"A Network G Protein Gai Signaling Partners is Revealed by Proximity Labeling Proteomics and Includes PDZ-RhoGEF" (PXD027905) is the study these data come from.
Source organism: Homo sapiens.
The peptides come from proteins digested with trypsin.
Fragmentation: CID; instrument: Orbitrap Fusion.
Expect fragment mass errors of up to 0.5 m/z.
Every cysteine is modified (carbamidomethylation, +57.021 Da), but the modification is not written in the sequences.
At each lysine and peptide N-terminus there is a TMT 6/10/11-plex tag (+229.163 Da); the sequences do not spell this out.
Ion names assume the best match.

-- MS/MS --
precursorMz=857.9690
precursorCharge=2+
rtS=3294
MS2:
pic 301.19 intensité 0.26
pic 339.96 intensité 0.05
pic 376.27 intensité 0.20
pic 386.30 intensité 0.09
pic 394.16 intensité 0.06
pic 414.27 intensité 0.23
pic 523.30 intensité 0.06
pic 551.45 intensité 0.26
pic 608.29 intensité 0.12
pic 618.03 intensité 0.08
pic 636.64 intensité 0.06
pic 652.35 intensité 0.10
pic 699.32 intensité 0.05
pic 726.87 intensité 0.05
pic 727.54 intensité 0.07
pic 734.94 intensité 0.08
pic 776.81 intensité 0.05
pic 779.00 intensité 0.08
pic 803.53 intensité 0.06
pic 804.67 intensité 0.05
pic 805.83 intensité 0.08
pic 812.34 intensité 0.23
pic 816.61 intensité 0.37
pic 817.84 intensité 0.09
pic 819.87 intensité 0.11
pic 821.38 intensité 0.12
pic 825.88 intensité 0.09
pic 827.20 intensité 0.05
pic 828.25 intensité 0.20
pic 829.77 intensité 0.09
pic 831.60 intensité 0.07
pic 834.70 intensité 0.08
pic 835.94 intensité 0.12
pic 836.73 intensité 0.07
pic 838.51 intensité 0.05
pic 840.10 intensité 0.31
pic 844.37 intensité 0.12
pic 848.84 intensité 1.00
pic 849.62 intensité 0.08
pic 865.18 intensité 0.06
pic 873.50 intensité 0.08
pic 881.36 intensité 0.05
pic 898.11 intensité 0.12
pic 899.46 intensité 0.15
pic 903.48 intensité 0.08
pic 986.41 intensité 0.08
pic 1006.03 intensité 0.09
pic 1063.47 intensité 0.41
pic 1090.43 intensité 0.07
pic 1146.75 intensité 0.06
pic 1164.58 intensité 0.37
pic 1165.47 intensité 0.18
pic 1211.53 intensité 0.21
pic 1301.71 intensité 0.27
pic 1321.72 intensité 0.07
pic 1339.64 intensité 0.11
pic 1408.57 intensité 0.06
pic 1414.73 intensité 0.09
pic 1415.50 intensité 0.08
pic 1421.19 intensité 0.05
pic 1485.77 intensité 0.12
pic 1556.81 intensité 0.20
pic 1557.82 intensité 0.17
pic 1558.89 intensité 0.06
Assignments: {"376.27": "y1 +K", "816.61": "y5", "903.48": "y6 +S", "1063.47": "y7 +C", "1164.58": "y8 +T", "1301.71": "y9 +H", "1414.73": "y10 +L", "301.19": "b1 +A", "414.27": "b2 +L", "551.45": "b3 +H", "652.35": "b4 +T", "812.34": "b5 +C", "899.46": "b6 +S", "1211.53": "b9 +PTN", "1339.64": "b10 +Q", "881.36": "b6-18", "1321.72": "b10-18", "386.30": "a2", "523.30": "a3", "848.84": "p-18(2+)", "1165.47": "y8 13C"}
Best match: ALHTCSPTNQK [99%]
Mods: only the fixed ones; Formula: C67[13C]8H125N19[15N]2O22S; Bonds covered: 8 of 10; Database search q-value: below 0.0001; From protein: Isoform 2 of Potassium voltage-gated channel subfamily KQT member 5 (KCNQ5, Q9NR82-2); Position in protein: 399-409; Organism: Homo sapiens; Measured neutral mass: 1713.923 Da; Order not shown by the fragments: P7-N9